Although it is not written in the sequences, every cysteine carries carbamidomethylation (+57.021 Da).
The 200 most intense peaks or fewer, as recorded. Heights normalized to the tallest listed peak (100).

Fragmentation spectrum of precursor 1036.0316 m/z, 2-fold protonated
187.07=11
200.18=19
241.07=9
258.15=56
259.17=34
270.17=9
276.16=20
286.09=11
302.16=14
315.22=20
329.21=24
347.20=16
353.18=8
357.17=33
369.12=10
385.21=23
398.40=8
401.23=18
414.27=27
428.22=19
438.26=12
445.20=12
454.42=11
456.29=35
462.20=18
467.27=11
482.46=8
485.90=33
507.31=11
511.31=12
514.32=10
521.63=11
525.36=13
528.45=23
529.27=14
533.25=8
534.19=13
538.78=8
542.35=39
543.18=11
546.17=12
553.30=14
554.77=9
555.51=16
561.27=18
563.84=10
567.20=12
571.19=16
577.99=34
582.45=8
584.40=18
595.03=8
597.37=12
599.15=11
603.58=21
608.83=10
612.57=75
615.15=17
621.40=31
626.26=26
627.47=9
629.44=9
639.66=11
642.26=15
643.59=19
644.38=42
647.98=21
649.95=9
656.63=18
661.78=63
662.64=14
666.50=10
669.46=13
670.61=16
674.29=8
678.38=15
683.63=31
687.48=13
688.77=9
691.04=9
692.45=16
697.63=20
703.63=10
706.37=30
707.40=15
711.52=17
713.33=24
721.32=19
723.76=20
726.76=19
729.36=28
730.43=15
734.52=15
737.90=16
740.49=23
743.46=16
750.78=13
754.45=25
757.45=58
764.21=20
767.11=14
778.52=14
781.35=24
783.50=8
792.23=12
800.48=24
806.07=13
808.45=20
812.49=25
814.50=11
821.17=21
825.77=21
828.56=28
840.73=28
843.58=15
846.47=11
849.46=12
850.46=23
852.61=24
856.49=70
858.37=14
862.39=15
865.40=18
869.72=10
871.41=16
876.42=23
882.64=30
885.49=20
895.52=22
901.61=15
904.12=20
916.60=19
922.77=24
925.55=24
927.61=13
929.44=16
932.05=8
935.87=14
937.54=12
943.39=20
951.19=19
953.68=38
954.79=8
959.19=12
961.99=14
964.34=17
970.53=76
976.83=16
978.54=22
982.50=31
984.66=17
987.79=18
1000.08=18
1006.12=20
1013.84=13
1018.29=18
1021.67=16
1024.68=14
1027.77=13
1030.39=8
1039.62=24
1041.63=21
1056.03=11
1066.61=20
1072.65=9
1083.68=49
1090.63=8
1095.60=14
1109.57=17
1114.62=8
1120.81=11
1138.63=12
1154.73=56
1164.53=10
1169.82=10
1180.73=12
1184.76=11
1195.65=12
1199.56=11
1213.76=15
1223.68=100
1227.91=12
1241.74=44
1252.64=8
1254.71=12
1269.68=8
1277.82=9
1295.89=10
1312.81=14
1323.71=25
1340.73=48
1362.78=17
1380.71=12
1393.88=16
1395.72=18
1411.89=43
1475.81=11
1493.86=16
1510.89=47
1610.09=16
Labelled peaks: 276.16 [y2], 347.20 [y3], 462.20 [y4], 561.27 [y5], 302.16 [b3], 401.23 [b4], 644.38 [b6], 757.45 [b7], 856.49 [b8], 970.53 [b9], 1083.68 [b10], 542.35 [b10++], 1154.73 [b11], 577.99 [b11++], 1241.74 [b12], 621.40 [b12++], 1340.73 [b13], 1411.89 [b14], 1510.89 [b15], 258.15 [y2-H2O], 329.21 [y3-H2O], 445.20 [y4-NH3], 812.49 [y8-H2O], 511.31 [b5-H2O], 740.49 [b7-NH3], 1066.61 [b10-NH3], 533.25 [b10-H2O++], 1223.68 [b12-H2O], 1323.71 [b13-NH3], 1493.86 [b15-NH3], 828.56 [a8]
Candidate: GDEVKDIVNLASVAVVDAQE (0.99)
Modified residues: none; Molecular formula: C88H147N23O34; Calculated monoisotopic mass: 2070.0481 Da; Intensity explained: 28%; Cleavages seen: 15 of 19; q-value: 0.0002; Neutral mass: 2070.049 Da; Order not shown by the fragments: G1-E3, K5-D6, Q19-E20

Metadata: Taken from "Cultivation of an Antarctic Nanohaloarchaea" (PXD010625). The sample: run type: fraction series; organism: Candidatus Nanohaloarchaeum antarcticus with Halorubrum lacusprofundi (enrichment co-culture); material: cells (whole cell protein extract); extract: SDS-PAGE gel slice, in-gel trypsin digest; fraction: gel slice 95-175 kDa. The peptides come from proteins digested with trypsin. Recorded on Orbitrap Fusion Lumos. The fragment scans are low resolution (about ±0.5 m/z).